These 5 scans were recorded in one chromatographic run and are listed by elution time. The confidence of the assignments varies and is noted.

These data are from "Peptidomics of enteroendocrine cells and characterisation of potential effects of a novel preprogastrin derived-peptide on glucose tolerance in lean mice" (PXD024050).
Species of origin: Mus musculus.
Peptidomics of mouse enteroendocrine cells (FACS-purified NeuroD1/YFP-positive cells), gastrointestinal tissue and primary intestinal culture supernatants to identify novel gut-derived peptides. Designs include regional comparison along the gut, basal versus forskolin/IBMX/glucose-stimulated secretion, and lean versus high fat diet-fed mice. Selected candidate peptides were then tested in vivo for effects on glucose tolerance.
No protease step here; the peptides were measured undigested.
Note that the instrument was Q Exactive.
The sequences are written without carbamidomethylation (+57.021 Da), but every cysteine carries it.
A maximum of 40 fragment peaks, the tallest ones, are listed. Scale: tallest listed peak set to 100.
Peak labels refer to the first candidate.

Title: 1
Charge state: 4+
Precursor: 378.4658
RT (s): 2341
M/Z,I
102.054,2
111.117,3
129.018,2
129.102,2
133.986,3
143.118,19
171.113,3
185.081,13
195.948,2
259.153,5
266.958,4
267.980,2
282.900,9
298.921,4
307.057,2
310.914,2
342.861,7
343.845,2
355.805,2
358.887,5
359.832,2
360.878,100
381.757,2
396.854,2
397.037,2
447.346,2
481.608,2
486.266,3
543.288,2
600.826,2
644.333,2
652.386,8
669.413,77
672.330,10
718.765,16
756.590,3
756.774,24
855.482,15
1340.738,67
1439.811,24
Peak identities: 669.413 (y6) | 855.482 (y8) | 1340.738 (y12) | 1439.811 (y13) | 171.113 (b2) | 652.386 (y6-NH3) | 143.118 (a2) | 486.266 (int. LRTD) | 102.054 (E immonium)
Peptide call: AVLRTDGEPRARLG [probable]
Modified residues: none
Elemental formula: C63H111N23O20
Monoisotopic mass: 1509.8376 Da
Error: -2.3 ppm
Bonds covered: 4 of 13
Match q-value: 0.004
Organism: Mus musculus
Order taken from the database: L3-D6, G7-E8, P9-G14

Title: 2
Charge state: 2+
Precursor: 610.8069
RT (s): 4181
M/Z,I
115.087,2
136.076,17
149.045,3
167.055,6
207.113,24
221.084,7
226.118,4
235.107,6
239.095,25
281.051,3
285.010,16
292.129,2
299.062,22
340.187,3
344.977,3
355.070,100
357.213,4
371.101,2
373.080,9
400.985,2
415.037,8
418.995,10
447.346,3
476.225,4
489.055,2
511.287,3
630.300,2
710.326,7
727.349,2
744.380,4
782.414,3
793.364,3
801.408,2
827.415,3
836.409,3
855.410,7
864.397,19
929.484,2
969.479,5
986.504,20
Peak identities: 357.213 (y3) | 511.287 (y5) | 782.414 (y7) | 929.484 (y8) | 986.504 (y9) | 235.107 (b2) | 292.129 (b3) | 710.326 (b6) | 864.397 (b8) | 340.187 (y3-NH3) | 969.479 (y9-NH3) | 207.113 (a2) | 836.409 (a8) | 476.225 (int. GFRD) | 136.076 (Y immonium)
Peptide call: AYGFRDPGPQL [probable]
Modified residues: none
Elemental formula: C56H81N15O16
Monoisotopic mass: 1219.5986 Da
Error: +0.6 ppm
Bonds covered: 5 of 10
Order taken from the database: A1-Y2, R5-D6, P7-G8, P9-L11

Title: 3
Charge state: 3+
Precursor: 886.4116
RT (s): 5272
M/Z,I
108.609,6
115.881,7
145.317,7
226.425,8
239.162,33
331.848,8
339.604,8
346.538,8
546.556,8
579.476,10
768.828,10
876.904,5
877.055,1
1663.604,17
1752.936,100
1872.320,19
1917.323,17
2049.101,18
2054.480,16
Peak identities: no assignments
Peptide call: not identified

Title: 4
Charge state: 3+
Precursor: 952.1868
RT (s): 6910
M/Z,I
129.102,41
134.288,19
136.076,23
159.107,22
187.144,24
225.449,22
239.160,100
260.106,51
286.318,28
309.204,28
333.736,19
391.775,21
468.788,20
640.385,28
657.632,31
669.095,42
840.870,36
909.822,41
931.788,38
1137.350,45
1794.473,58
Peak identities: no assignments
Peptide call: not identified

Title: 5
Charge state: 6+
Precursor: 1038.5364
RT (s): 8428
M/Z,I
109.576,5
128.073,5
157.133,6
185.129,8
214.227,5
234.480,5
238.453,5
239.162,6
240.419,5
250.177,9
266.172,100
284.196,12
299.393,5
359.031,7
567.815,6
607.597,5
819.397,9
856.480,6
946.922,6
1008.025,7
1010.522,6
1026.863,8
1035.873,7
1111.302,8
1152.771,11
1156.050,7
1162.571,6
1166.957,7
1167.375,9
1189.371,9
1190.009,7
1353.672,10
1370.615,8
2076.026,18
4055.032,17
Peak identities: no assignments
Peptide call: no confident match